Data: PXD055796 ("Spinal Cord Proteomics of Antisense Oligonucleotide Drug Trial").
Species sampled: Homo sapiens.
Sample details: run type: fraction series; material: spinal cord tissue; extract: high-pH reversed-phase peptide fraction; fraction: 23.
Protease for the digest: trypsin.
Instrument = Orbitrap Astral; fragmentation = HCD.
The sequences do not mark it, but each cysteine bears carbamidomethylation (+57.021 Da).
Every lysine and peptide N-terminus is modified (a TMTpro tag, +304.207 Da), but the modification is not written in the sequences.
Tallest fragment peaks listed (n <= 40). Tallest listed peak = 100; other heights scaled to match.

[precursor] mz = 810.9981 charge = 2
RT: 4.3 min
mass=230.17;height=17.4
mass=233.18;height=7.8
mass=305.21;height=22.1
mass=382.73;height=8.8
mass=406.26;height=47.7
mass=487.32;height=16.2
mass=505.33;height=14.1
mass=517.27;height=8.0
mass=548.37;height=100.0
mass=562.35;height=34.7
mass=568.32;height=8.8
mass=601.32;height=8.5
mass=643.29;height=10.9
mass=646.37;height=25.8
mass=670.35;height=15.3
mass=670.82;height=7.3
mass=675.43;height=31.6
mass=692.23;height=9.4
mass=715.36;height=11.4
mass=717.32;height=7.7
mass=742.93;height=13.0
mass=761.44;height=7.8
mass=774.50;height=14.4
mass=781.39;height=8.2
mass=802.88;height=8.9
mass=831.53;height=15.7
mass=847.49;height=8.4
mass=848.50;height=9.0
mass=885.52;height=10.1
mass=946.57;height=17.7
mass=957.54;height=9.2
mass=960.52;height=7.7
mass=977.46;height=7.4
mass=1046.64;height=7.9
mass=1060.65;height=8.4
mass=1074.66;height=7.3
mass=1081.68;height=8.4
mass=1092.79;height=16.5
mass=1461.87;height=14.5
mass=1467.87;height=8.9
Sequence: TVGIVGNQPK
Posterior probability: 0.99
Close rivals: none
Modified residues: only the fixed ones | Molecular formula: C60[13C]14H127N15[15N]4O20 | Monoisotopic mass: 1619.9856 Da | Cleavages seen: 7 of 9 | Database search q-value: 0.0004 | Protein match: Propionyl-CoA carboxylase beta chain, mitochondrial (PCCB, P05166) | Neutral mass: 1619.982 Da
Ions assigned: 305.21 -> intact tag; 406.26 -> b1; 487.32 -> b2-H2O; 505.33 -> b2; 548.37 -> y2; 562.35 -> b3; 675.43 -> b4; 774.50 -> b5; 831.53 -> b6; 847.49 -> y5; 848.50 -> y5+i; 946.57 -> y6